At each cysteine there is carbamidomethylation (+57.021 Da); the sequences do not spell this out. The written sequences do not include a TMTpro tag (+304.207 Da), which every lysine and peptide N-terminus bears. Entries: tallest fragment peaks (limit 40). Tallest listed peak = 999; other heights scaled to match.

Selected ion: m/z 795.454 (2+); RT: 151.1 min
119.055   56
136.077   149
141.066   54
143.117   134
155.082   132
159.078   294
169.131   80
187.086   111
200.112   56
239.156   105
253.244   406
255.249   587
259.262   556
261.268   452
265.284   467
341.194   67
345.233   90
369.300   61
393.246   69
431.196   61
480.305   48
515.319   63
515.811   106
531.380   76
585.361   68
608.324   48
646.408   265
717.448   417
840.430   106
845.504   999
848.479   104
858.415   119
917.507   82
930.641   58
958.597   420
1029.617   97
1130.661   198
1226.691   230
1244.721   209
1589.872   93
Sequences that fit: {"LLDAQLATGGIVD": "99%"}
Mods: only the fixed ones; Chemical formula: C64[13C]7H121N15[15N]2O23; Calculated monoisotopic mass: 1588.8997 Da; Matched intensity: 37%; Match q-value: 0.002; Measured neutral mass: 1588.893 Da; Stretches of unproven order: L1-L2, I11-D13
Peak annotations:
b2: 531.380
b3: 646.408
b4: 717.448
b5: 845.504
b6: 958.597
b7: 1029.617
b8: 1130.661
b10: 1244.721
b10-18: 1226.691

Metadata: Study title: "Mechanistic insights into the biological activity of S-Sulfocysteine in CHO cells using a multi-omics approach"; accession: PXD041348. Material from Cricetulus griseus was analysed. Experimental condition: run type: fraction series; strain: CHO-K1 GS; material: cells; extract: tryptic peptides, high pH reversed-phase fraction; fraction: fraction 2. Protease: trypsin. The instrument was timsTOF Pro.